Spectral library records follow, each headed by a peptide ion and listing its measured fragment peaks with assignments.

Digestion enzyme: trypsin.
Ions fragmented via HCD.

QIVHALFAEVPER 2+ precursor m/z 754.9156
110.072 70 imm. H
110.081 6
120.081 18 imm. F
129.103 20
130.087 7
136.077 16
147.113 8
166.062 8
175.120 41 y(1)
196.145 23
197.128 16 internal VP
202.084 30
209.105 21 internal HA
214.156 37 a(2)
224.141 13 b(2)-H2O
226.466 8
232.140 7
237.135 20 internal VH
242.151 34 b(2)
246.157 7
257.126 9
305.128 7
308.173 13 internal VHA
322.189 14 internal HAL
323.209 14 b(3)-H2O
341.221 9 b(3)
361.187 9
378.217 7
384.191 19 y(3)-NH3
401.215 25 y(3)
432.276 6
433.256 18
460.281 9
461.251 23 b(4)-NH3
478.281 10 b(4)
500.288 27 y(4)
531.301 6 b(5)-H2O
532.290 22 b(5)-NH3
549.316 7 b(5)
574.332 14
584.812 32 y(10)^2
629.331 10 y(5)
634.345 7 y(11)^2
645.379 10 b(6)-NH3
700.365 28 y(6)
737.399 41
745.918 20 prec-H2O^2
746.410 32 prec-NH3^2
768.411 8
847.434 53 y(7)
850.483 31
960.518 81 y(8)
963.511 6
979.536 19
992.531 8 b(9)-NH3
1031.557 100 y(9)
1047.535 19
1093.576 24
1146.577 7
1163.579 9
1168.616 59 y(10)
1180.602 37
1267.682 23 y(11)
1368.611 9
How sure: 99%

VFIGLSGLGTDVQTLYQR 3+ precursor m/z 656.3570
110.072 7
120.081 80 imm. F
129.103 10
136.076 25 imm. Y
141.067 7
143.118 14 internal IG-CO
157.134 10
171.113 12 internal IG
175.120 38 y(1)
181.098 6
187.109 11
187.144 10
201.125 6 internal LS
212.105 6
219.150 75 a(2)
228.135 7 internal VQ
233.167 10 internal FI-CO
247.145 70 b(2)
256.095 12 internal GTD-H2O
258.145 12 internal GLS
261.162 7 internal FI
270.183 8
274.105 8 internal GTD
286.152 8 y(2)-NH3
303.180 20 y(2)
315.168 8 internal GLSG
315.208 8
318.183 9 internal FIG
360.230 6 b(3)
387.199 7
389.257 6 a(4)
395.717 14 y(6)-H2O^2
400.258 8
417.251 16 b(4)
428.253 11
431.268 7 internal FIGL
449.217 9 y(3)-NH3
466.243 69 y(3)
502.339 9 a(5)
513.234 6
530.334 7 b(5)
531.242 8
543.294 6
579.328 46 y(4)
674.385 13 b(7)
680.375 100 y(5)
683.347 6
692.376 8
787.480 6 b(8)
790.419 19 y(6)-H2O
791.413 24 y(6)-NH3
792.407 9
808.434 79 y(6)
819.473 7
889.495 8 y(7)-H2O
907.504 22 y(7)
1022.533 20 y(8)
1042.547 6
1052.497 6
1060.579 7 b(11)
1123.577 9 y(9)
1162.590 17 y(10)-H2O
1163.574 11 y(10)-NH3
1180.602 27 y(10)
How sure: 99%

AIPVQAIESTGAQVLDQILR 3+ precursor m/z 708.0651
120.081 21
126.056 5
129.103 23
130.087 8
136.076 17
147.113 15
157.134 15 a(2)
169.134 5
175.120 10 y(1)
185.129 6 b(2)
195.114 4
197.129 5
200.104 4
201.125 6
213.088 5
216.135 8
217.135 12
234.146 37
245.129 13
246.129 6
318.183 5
325.188 9
326.173 5
342.180 6
358.216 5
390.236 10
395.709 4
396.226 10
433.227 5
455.266 8
486.272 6
503.321 6
509.311 7 b(5)
529.349 10 y(4)
583.326 14
638.356 5
644.375 17 y(5)
657.881 11
697.405 4
706.408 100
757.460 27 y(6)
809.423 6
810.429 9
828.485 18
829.489 27
856.532 13 y(7)
883.454 4
908.488 8
909.495 15
939.524 5
940.532 5
957.546 5
967.563 5 y(8)-NH3
984.587 6 y(8)
1022.582 7
1070.631 9
1078.598 4
1079.602 18
1112.654 4 y(10)
1142.641 4
1150.671 4
1178.669 8
1217.702 6
1314.744 5
How sure: 99%

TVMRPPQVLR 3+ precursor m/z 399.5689
110.072 27
112.087 5 imm. R-NH3
115.087 5
120.081 42
128.108 9
129.103 40
130.087 17
136.076 30
143.119 29
147.113 34
155.119 6
157.134 5
158.093 7 y(1)-NH3
171.113 18
173.129 100 a(2)
175.120 39 y(1)
185.130 4
186.088 7
191.046 4
197.129 5
199.181 53
201.124 10 b(2)
207.113 8
215.140 11
227.177 15
243.135 13
244.167 16
246.183 5
251.152 5
258.147 5
259.094 4
260.198 15
271.123 32
271.176 5 y(2)-NH3
275.172 4
288.150 14
288.202 6 y(2)
292.141 5
299.173 8
332.194 19
355.223 14 y(6)^2
371.234 5
372.177 13
387.273 4 y(3)
389.247 5
401.294 13
405.228 5
433.273 8 y(7)^2
443.215 9
445.279 22
498.794 93 y(8)^2
518.284 11
548.329 20 y(9)^2
556.311 17
566.283 7
574.322 48
589.337 5
610.316 5
612.389 6 y(5)
631.369 31
637.316 7
687.406 48
702.406 37
709.440 45 y(6)
How sure: 99%

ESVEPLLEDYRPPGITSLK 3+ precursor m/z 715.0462
110.072 26
120.081 100
129.103 65 y(1)-H2O
130.087 34 y(1)-NH3
136.076 54 imm. Y
143.118 19
147.114 59 y(1)
158.093 13
159.093 18
159.114 9
171.077 9
171.113 8
173.129 9
175.120 65
181.062 8
183.150 50
187.109 8
189.088 13 a(2)
199.072 28 b(2)-H2O
199.181 13
201.125 14
211.145 36
217.082 17 b(2)
227.177 12
229.123 19
233.166 18
252.135 13 internal PPG
260.198 20 y(2)
265.119 9
270.147 11
271.179 9
280.132 12
288.204 15
293.114 12
294.182 26
298.141 28 b(3)-H2O
316.152 9 b(3)
342.204 40
347.232 9 y(3)
373.283 9
406.160 15
423.185 24
427.293 12
428.097 15
448.281 10 y(4)
455.289 31
488.307 12
566.334 26 y(10)^2
607.288 11
649.333 93
688.368 16 y(12)^2
698.263 19
713.402 10
744.911 32 y(13)^2
801.455 16 y(14)^2
812.495 20 y(8)
849.979 74 y(15)^2
887.471 13
905.499 13 y(16)-H2O^2
1131.672 14
1136.557 9
1375.728 12 y(12)
1488.803 11 y(13)
1489.825 9
How sure: 99%

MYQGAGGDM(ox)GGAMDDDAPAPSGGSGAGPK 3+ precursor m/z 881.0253
129.103 4 y(1)-H2O
136.076 8 imm. Y
141.103 22 internal AP-CO
147.114 3 y(1)
157.098 5 internal PS-CO
169.098 22 internal AP
185.092 6 internal PS
226.465 2
231.062 5 internal DD
234.146 3
244.167 4 y(2)
247.076 4 internal MD
267.117 9 a(2)
292.131 3 internal YQ
295.112 4 b(2)
301.187 7 y(3)
346.088 6 internal DDD
347.229 8
350.136 5
362.102 2 internal MDD
372.228 4 y(4)
407.708 66 y(10)^2
423.171 7 b(3)
429.248 6 y(5)
443.228 4 y(11)^2
477.130 8 internal MDDD
480.193 3 b(4)
491.752 8 y(12)^2
514.227 3
516.281 4 y(6)
521.200 3
533.296 6
534.259 7
548.173 4
551.237 3
562.194 2
573.303 4 y(7)
619.346 3
630.325 21 y(8)
647.340 3
696.355 7
717.355 29 y(9)
739.341 2
780.304 3 b(8)
796.409 5
801.293 2
814.408 100 y(10)
818.318 3
862.472 3
863.457 2
885.444 15 y(11)
927.337 3 b(9)
982.499 70 y(12)
984.521 9
1038.313 2
1041.387 4 b(11)
1053.537 4 y(13)
1094.404 4 b(12)-H2O
1109.348 2
1112.416 7 b(12)
1114.454 2
1166.372 2
1168.564 3 y(14)
1244.492 2
How sure: 99%